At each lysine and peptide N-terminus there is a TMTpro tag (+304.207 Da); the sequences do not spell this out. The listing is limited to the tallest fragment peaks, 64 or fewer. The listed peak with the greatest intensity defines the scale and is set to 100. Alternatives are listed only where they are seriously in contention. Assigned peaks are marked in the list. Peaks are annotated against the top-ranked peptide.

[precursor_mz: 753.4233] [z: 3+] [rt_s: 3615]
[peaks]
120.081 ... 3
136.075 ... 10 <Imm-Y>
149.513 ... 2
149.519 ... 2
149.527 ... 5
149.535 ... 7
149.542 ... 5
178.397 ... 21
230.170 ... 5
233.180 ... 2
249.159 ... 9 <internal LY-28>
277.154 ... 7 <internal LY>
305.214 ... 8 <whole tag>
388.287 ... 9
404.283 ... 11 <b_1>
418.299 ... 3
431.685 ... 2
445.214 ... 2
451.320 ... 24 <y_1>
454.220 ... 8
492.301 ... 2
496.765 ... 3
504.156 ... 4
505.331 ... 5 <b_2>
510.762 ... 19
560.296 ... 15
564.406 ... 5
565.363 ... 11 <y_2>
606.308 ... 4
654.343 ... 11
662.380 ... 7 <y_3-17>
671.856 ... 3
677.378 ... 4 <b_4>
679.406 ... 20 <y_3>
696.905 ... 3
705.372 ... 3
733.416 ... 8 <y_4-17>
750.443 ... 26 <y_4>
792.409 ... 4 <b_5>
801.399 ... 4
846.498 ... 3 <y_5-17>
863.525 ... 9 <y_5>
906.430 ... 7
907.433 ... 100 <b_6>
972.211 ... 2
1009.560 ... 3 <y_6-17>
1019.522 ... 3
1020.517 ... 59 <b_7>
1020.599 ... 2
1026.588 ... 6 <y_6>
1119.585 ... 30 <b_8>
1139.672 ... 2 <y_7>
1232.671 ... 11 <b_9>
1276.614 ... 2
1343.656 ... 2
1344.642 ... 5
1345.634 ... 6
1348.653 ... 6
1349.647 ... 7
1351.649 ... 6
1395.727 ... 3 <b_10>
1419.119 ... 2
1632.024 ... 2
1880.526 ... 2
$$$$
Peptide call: VTGDDDIVLYIANNK - 99%
Calculated mass: 2257.2451 Da | Backbone bonds with an ion: 13 of 14 | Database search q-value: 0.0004 | From protein: L-2-aminoadipate reductase (LYS2, P07702) | Residues whose order the peaks leave open: G3-D4

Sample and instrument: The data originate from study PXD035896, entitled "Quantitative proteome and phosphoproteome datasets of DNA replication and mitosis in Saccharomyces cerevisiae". Source organism: Saccharomyces cerevisiae. Peptides were produced with trypsin as the protease. Fragmentation method: HCD.